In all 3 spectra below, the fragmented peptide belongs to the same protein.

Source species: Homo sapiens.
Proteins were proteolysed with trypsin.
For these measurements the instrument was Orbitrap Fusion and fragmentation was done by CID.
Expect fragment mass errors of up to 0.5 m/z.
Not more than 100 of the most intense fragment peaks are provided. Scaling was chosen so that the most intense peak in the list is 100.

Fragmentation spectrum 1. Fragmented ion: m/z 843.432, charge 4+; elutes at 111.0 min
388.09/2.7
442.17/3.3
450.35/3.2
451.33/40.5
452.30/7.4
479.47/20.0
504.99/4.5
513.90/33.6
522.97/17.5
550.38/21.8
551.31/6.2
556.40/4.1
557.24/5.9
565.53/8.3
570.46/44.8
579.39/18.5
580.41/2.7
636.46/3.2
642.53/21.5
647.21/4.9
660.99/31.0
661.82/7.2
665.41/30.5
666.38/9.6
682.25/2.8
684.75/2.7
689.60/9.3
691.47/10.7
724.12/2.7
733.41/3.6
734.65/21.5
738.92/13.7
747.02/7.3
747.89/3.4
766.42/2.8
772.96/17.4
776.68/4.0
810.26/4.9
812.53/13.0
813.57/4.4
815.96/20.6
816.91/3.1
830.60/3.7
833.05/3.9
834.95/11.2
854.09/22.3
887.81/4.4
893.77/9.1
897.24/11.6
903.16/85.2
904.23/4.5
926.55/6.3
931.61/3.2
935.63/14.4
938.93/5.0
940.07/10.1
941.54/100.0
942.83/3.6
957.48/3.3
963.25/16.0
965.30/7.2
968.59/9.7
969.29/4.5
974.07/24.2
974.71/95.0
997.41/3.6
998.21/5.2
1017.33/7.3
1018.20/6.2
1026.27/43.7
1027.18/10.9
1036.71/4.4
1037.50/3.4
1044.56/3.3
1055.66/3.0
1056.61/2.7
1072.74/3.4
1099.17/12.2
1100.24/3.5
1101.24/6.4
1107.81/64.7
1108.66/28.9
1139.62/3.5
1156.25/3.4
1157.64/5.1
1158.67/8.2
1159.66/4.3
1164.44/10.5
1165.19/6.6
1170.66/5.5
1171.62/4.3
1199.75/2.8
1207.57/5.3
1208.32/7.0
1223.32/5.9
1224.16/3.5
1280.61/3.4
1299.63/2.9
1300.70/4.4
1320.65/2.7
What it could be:
#1 [TMTpro]-HDGTGGQSIYGDK[TMTpro]FEDENFDVK[TMTpro] | 99%
Labelled peaks:
ion	m/z
y1+	451.33
y2+	550.38
y3+	665.41
y4+	812.53
y5+	926.55
y6+	1055.66
y7+	1170.66
y8+	1299.63
y10++	940.07
y12++	1026.27
y13++	1107.81
y13+++	738.92
y14++	1164.44
y15++	1207.57
b1+	442.17
b2+	557.24
b7+	957.48
b7++	479.47
b8+	1044.56
b8++	522.97
b9+	1157.64
b9++	579.39
b10+	1320.65
b10++	660.99
b11++	689.60
b13++	963.25
b13+++	642.53
b14+++	691.47
b15+++	734.65
b16++	1158.67
b16+++	772.96
b17+++	815.96
b18+++	854.09
b19+++	903.16
b20+++	941.54
b9-H2O+	1139.62
y1+ iso1	452.30
y2+ iso1	551.31
y3+ iso1	666.38
y4+ iso1	813.57
y7+ iso1	1171.62

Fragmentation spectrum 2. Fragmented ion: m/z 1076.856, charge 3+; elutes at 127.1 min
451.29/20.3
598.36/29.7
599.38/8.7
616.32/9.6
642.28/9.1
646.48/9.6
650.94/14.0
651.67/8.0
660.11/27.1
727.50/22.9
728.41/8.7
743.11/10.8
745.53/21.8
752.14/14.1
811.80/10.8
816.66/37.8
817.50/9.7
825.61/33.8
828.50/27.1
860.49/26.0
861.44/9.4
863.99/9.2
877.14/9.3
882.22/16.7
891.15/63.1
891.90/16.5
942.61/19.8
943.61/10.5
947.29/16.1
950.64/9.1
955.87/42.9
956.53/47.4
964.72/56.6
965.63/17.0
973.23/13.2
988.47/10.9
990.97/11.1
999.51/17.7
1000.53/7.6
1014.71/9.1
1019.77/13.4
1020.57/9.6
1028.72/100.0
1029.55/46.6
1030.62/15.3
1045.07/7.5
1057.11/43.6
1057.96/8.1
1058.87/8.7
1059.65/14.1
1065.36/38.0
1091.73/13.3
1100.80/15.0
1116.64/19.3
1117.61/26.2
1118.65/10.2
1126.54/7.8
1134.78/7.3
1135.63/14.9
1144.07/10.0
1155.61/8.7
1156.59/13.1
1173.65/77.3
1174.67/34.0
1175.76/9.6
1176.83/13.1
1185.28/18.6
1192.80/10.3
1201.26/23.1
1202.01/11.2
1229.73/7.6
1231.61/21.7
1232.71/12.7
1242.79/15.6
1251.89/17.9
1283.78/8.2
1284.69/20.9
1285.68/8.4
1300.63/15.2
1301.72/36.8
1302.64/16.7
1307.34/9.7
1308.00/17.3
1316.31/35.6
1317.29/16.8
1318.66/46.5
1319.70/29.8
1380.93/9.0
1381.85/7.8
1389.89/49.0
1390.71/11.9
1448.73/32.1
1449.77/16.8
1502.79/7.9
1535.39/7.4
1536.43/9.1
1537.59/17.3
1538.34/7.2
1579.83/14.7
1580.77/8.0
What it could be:
#1 [TMTpro]-FGHVDQENSPSFMFQGSSNTEFK[TMTpro] | 99%
Labelled peaks:
ion	m/z
y1+	451.29
y2+	598.36
y3+	727.50
y4+	828.50
y5+	942.61
y6+	1029.55
y7+	1116.64
y8+	1173.65
y9+	1301.72
y9++	651.67
y10+	1448.73
y11+	1579.83
y12++	863.99
y14++	955.87
y15++	999.51
y18++	1185.28
b3+	646.48
b4+	745.53
b5+	860.49
b6+	988.47
b7+	1117.61
b8+	1231.61
b8++	616.32
b9+	1318.66
b11+	1502.79
b11++	752.14
b12++	825.61
b13++	891.15
b14++	964.72
b15++	1028.72
b17++	1100.80
b18++	1144.07
b19++	1201.26
b20++	1251.89
b21++	1316.31
b22++	1389.89
y8-H2O+	1155.61
y8-NH3+	1156.59
y9-NH3+	1284.69
b9-H2O+	1300.63
b12-H2O++	816.66
y19++ or b20-H2O++	1242.79
y2+ iso1	599.38
y3+ iso1	728.41
b5+ iso1	861.44
y5+ iso1	943.61
y6+ iso1	1030.62
b7+ iso1	1118.65
y8+ iso1	1174.67
b8+ iso1	1232.71
y9-NH3+ iso1	1285.68
y9+ iso1	1302.64
b9+ iso1	1319.70
y10+ iso1	1449.77
y11+ iso1	1580.77

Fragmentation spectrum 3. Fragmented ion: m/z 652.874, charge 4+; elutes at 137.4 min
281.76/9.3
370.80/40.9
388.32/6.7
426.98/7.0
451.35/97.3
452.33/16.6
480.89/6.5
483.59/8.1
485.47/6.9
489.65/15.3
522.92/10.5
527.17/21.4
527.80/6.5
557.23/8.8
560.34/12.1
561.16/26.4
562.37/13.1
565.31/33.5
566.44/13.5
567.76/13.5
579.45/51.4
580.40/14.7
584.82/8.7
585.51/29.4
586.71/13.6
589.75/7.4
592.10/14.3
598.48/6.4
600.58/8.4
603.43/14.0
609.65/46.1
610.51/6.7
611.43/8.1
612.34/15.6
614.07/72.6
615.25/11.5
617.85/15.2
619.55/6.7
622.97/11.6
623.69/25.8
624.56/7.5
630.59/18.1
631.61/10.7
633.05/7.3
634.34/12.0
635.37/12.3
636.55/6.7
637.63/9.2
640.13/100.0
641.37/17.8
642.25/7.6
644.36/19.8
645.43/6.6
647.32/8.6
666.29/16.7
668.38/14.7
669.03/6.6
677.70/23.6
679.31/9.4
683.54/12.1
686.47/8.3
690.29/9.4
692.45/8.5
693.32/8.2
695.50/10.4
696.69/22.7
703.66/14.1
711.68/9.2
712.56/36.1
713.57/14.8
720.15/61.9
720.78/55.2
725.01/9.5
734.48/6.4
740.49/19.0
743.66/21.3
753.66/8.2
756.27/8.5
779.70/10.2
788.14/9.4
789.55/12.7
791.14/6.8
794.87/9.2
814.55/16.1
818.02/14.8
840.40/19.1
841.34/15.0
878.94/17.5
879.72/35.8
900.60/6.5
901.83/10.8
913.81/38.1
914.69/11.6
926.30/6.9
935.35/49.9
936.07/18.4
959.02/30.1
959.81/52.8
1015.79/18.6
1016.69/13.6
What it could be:
#1 [TMTpro]-HGLQPALLVHWAEC[Carbamidomethyl]LQK[TMTpro] | 99%
Labelled peaks:
ion	m/z
y1+	451.35
y2+	579.45
y3+	692.45
y4++	426.98
y13++	935.35
b3+	612.34
b4+	740.49
b4++	370.80
b12++	814.55
b13++	878.94
b14++	959.02
b14+++	640.13
b15++	1015.79
b16+++	720.15
y1+ iso1	452.33
y2+ iso1	580.40

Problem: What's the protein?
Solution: E3 SUMO-protein ligase RanBP2 (RANBP2, P49792).